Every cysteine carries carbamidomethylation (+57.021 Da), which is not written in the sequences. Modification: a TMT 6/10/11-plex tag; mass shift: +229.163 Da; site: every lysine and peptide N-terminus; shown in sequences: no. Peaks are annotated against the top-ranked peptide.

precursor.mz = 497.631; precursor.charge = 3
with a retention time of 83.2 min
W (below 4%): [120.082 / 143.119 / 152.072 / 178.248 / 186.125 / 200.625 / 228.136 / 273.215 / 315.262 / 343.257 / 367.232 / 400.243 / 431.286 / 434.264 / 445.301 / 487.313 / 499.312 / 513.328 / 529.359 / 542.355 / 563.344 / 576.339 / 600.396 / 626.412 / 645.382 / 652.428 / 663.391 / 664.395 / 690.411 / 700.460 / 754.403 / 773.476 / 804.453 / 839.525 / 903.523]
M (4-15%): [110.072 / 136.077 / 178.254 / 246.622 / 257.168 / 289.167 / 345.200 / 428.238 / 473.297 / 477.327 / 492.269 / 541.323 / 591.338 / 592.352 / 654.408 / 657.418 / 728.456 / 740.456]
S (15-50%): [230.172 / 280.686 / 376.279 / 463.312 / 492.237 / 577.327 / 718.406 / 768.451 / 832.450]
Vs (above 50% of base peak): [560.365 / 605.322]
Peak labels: int(LN) = 228.136; tag ion = 230.172; y3++ = 280.686; b1 = 345.200; y1 = 376.279; b2-CH4SO = 428.238; y2-H2O = 445.301; y2 = 463.312; b2 = 492.237; b3-CH4SO = 541.323; y3-H2O = 542.355; y3 = 560.365; a3 = 577.327; b3 = 605.322; b4-CH4SO = 654.408; a4 = 690.411; b4 = 718.406; b5-CH4SO = 768.451; y5 = 773.476; a5 = 804.453; b5 = 832.450
Leading candidate: DM(ox)ILNVPSK
Confidence: firm, 99%
Other contenders: -
Calculated mass: 1489.8580 Da; Protein: Citrate synthase (Dhaf_0903, B8FY79); Species: Desulfitobacterium hafniense; Neutral mass: 1489.871 Da
Probably mixed in: ISVAGAVADTK (3+, m/z 497.31): y2 = 477.327; b3 = 529.359; y3 = 592.352; b4 = 600.396; b5 = 657.418; y4 = 663.391; b6 = 728.456

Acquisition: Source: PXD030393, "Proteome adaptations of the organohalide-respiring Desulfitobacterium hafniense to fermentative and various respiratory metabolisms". The sample analysed here came from Desulfitobacterium hafniense DCB-2. Sample details: strain: DCB-2; material: cells; extract: OFF-Gel peptide fraction; fraction: 04. The peptides result from digestion with trypsin. Acquisition details: instrument Orbitrap Fusion Lumos, fragmentation HCD.